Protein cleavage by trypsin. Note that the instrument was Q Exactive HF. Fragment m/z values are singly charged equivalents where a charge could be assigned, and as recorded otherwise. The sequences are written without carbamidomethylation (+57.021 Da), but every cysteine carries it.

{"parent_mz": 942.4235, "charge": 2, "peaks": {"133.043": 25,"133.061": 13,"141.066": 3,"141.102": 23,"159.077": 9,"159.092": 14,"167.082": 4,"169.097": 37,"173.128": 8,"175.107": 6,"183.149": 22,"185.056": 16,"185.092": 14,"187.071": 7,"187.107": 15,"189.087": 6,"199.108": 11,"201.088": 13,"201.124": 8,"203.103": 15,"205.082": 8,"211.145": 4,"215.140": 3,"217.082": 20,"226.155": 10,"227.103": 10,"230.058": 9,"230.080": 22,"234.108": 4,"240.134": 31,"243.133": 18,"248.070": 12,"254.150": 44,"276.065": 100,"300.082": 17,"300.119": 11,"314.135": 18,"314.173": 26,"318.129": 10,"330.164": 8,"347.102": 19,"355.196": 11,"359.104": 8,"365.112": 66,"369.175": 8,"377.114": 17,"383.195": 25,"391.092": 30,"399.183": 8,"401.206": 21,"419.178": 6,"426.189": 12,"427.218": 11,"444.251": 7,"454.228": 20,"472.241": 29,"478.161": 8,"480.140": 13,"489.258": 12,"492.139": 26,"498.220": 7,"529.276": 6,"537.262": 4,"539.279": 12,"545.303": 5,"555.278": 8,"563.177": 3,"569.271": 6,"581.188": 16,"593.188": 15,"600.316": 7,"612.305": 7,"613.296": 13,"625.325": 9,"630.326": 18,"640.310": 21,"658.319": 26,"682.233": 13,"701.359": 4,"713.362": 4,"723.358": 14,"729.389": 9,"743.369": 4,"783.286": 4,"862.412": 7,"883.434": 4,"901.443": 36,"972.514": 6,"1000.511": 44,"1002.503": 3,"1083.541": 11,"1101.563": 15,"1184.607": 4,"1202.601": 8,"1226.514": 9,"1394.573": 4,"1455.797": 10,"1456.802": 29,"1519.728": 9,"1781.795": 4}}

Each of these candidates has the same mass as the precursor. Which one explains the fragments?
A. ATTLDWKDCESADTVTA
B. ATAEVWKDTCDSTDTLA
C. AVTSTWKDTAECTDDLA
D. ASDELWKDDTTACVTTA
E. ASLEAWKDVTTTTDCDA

E fits best. b and y ions with a match: 0 for A, 5 for B, 0 for C, 1 for D and 16 for E.

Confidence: very high, 99%
Explained peaks: imm(C(cam)) (133.043); b2-H2O (141.066); b2 (159.077); imm(W) (159.092); y2-H2O (187.071); y2 (205.082); b3-H2O (254.150); TTD-H2O internal (300.119); LEA internal (314.173); TTD internal (318.129); SLE internal (330.164); y3-H2O (347.102); TDC-H2O internal (359.104); y3 (365.112); TDC internal (377.114); b4-H2O (383.195); DCD internal (391.092); b4 (401.206); TTTD internal (419.178); b5-H2O (454.228); b5 (472.241); TTDC internal (478.161); y4 (480.140); TDCD internal (492.139); WKDV internal (529.276); y5-H2O (563.177); y5 (581.188); a6 (630.326); b6-H2O (640.310); b6 (658.319); y6 (682.233); y7 (783.286); b8-H2O (883.434); b8 (901.443); a9 (972.514); b9 (1000.511); b10-H2O (1083.541); b10 (1101.563); b11 (1202.601); y11 (1226.514); b14 (1519.728)